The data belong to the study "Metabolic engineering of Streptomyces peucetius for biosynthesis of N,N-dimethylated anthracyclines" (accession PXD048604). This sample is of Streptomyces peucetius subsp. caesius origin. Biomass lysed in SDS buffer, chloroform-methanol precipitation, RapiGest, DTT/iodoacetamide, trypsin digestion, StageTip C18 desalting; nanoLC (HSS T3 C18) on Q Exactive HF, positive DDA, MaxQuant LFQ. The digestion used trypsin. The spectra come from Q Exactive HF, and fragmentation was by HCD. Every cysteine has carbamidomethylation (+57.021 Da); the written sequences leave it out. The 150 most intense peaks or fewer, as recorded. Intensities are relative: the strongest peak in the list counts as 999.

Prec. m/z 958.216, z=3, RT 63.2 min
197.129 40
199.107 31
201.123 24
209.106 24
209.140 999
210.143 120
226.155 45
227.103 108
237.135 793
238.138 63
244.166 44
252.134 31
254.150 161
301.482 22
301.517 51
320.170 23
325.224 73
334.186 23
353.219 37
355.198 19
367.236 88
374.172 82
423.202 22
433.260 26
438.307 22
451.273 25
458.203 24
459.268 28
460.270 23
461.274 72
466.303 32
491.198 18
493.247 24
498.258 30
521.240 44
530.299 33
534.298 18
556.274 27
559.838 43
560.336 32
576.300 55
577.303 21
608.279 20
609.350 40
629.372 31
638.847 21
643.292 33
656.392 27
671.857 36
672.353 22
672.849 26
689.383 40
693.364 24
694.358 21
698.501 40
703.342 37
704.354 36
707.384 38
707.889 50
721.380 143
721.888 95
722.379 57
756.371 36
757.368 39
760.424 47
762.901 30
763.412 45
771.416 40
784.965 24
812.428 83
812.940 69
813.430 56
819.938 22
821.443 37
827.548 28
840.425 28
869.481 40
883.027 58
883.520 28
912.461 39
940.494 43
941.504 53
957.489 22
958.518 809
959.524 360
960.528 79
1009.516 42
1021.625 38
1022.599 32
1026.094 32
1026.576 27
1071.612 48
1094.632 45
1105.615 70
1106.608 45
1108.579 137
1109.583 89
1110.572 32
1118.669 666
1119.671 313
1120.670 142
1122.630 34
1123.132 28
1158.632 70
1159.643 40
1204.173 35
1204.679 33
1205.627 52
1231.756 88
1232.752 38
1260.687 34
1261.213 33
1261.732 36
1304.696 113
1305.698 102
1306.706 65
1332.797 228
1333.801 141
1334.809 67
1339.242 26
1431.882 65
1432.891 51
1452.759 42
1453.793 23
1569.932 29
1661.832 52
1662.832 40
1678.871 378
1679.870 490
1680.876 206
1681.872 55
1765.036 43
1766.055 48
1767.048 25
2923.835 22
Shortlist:
* VPGVLYGHGIDPVHVTLPGHELLLALR | 0.99
PTMs: none; Calculated monoisotopic mass: 2871.6123 Da; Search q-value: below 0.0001; Precursor neutral mass: 2871.626 Da
Fragment ions:
| m/z | ion |
|---|---|
| 197.129 | b2+ |
| 226.155 | a3+ |
| 254.150 | b3+ |
| 325.224 | a4+ |
| 334.186 | int. PVH |
| 353.219 | b4+ |
| 367.236 | int. PGVL |
| 423.202 | int. HGID |
| 438.307 | a5+ |
| 466.303 | b5+ |
| 530.299 | int. PGVLY |
| 559.838 | y10++ |
| 560.336 | y10++ M+1 |
| 629.372 | b6+ |
| 698.501 | y6+ |
| 721.380 | b14++ |
| 721.888 | b14++ M+1 |
| 784.965 | y14++ |
| 812.428 | b16-H2O++ |
| 821.443 | b16++ |
| 827.548 | y7+ |
| 883.027 | y16++ |
| 1021.625 | y9+ |
| 1108.579 | b11+ |
| 1109.583 | b11+ M+1 |
| 1118.669 | y10+ |
| 1119.671 | y10+ M+1 |
| 1120.670 | y10+ M+2 |
| 1122.630 | y21++ |
| 1123.132 | y21++ M+1 |
| 1204.173 | y22++ |
| 1204.679 | y22++ M+1 |
| 1205.627 | b12+ |
| 1231.756 | y11+ |
| 1232.752 | y11+ M+1 |
| 1260.687 | y23++ |
| 1304.696 | b13+ |
| 1305.698 | b13+ M+1 |
| 1306.706 | b13+ M+2 |
| 1332.797 | y12+ |
| 1333.801 | y12+ M+1 |
| 1334.809 | y12+ M+2 |
| 1431.882 | y13+ |
| 1432.891 | y13+ M+1 |
| 1765.036 | y16+ |